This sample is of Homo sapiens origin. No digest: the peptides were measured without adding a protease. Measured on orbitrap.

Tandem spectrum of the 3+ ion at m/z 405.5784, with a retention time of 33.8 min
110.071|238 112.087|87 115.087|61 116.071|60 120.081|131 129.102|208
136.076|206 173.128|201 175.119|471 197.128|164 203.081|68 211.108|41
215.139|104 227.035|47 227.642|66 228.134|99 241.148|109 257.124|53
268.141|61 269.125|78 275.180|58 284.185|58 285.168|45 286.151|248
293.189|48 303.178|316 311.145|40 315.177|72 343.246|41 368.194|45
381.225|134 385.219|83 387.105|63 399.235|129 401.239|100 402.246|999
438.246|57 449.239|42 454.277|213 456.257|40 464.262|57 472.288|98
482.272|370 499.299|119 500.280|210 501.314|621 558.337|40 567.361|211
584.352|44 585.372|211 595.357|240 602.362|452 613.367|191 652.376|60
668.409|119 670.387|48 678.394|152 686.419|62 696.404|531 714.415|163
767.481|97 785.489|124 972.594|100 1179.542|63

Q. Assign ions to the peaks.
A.
m/z 175.119: y1
m/z 303.178: y2
m/z 402.246: y3
m/z 501.314: y4
m/z 602.362: y5
m/z 972.594: y8
m/z 399.235: b3
m/z 500.280: b4
m/z 613.367: b5
m/z 714.415: b6
m/z 285.168: y2-H2O
m/z 286.151: y2-NH3
m/z 385.219: y3-NH3
m/z 584.352: y5-H2O
m/z 381.225: b3-H2O
m/z 482.272: b4-H2O
m/z 595.357: b5-H2O
m/z 696.404: b6-H2O
m/z 215.139: a2
m/z 472.288: a4
m/z 585.372: a5
m/z 686.419: a6
m/z 228.134: VQ internal
m/z 112.087: R-NH3 immonium

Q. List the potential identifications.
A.
1. EIRTITVVQR, probability 99%

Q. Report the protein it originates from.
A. Pre-mRNA-splicing factor RBM22 (RBM22, Q9NW64), residues 257 to 266.

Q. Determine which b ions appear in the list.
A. b3, b4, b5 and b6.